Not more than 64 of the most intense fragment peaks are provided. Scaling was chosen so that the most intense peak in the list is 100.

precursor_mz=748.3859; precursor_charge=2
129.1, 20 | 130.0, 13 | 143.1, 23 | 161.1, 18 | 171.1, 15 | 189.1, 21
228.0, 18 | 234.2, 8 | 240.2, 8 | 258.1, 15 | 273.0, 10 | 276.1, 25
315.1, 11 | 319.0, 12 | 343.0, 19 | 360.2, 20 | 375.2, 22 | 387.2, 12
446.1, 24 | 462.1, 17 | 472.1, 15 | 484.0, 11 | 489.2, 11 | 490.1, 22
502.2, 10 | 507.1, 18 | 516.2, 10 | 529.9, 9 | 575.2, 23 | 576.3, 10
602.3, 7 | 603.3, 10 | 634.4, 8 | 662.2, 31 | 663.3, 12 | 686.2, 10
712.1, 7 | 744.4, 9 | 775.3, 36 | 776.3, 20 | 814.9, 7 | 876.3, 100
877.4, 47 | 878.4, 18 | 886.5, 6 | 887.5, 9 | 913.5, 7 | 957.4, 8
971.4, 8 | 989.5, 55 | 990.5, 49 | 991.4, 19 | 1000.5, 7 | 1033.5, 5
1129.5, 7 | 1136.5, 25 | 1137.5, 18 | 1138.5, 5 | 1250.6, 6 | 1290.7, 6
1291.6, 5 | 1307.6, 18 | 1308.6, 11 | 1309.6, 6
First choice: STGNFLTLSEAVEK
Posterior probability: 0.99
Could also be: nothing close
Theoretical neutral mass: 1494.7566 Da
Precursor mass error: +0.4 ppm
Protein: Leucine--tRNA ligase, cytoplasmic (lars1.L, Q6AX83)
Taxon: Xenopus laevis
Residues the ladder does not order: S1-T2, E13-K14
Annotation: y(1)-H2O 129.1, a(2) 161.1, b(2)-H2O 171.1, b(2) 189.1, b(3)-H2O 228.0, y(2)-H2O 258.1, y(2) 276.1, b(4)-NH3 343.0, b(4) 360.2, y(3) 375.2, y(4) 446.1, b(5)-H2O 489.2, b(5)-NH3 490.1, b(5) 507.1, y(5) 575.2, y(5) isotope 576.3, b(6)-H2O 602.3, b(6)-NH3 603.3, y(6) 662.2, y(6) isotope 663.3, y(7) 775.3, y(7) isotope 776.3, y(8) 876.3, y(8) isotope 877.4, y(9)-H2O 971.4, y(9) 989.5, b(10)-NH3 1033.5, y(10) 1136.5, y(10) isotope 1137.5, y(11) 1250.6, y(12)-NH3 1290.7, y(12)-NH3 isotope 1291.6, y(12) 1307.6, y(12) isotope 1308.6

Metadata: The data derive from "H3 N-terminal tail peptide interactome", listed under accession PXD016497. The material is from Xenopus laevis. Conditions of this sample: material: egg extract; extract: biotinylated H3.3 N-terminal tail peptide pull-down, streptavidin beads. Digestion of the proteins employed trypsin. Fragment spectra were generated by HCD and measured on Orbitrap Fusion. Fragment m/z values are accurate only to about 0.5.